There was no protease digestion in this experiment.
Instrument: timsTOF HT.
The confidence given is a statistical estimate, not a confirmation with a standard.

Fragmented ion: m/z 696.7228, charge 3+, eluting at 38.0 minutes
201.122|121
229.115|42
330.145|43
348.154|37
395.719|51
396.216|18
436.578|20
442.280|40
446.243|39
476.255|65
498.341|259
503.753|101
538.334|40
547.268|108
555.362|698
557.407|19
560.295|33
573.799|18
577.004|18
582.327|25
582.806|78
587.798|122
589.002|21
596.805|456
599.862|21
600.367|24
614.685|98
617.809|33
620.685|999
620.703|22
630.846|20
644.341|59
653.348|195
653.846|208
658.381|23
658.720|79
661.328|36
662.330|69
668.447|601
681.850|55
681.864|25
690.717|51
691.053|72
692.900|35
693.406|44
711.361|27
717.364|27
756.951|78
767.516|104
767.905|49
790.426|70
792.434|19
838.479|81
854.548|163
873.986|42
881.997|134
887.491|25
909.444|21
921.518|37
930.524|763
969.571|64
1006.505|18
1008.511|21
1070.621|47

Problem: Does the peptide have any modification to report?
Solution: Nope.

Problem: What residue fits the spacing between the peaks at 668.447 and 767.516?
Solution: The difference is 99.069, which corresponds to valine (V), residue mass 99.068.

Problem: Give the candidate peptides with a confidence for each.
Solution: DIPSYKWKTDSVIGPIRL
Estimated probability: 99%

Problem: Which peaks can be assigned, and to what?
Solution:
498.341	y4
555.362	y5
668.447	y6
767.516	y7
854.548	y8
969.571	y9
1070.621	y10
599.862	y11++
692.900	y12++
756.951	y13++
838.479	y14++
881.997	y15++
930.524	y16++
620.685	y16+++
658.381	y17+++
560.295	b9++
617.809	b10++
661.328	b11++
538.334	y5-NH3
921.518	y16-H2O++
201.122	a2
690.717	parent-H2O+++
691.053	parent-NH3+++
330.145	int. PSY-H2O
348.154	int. PSY
662.330	int. PSYKW
790.426	int. PSYKWK
600.367	y11++ iso1
693.406	y12++ iso1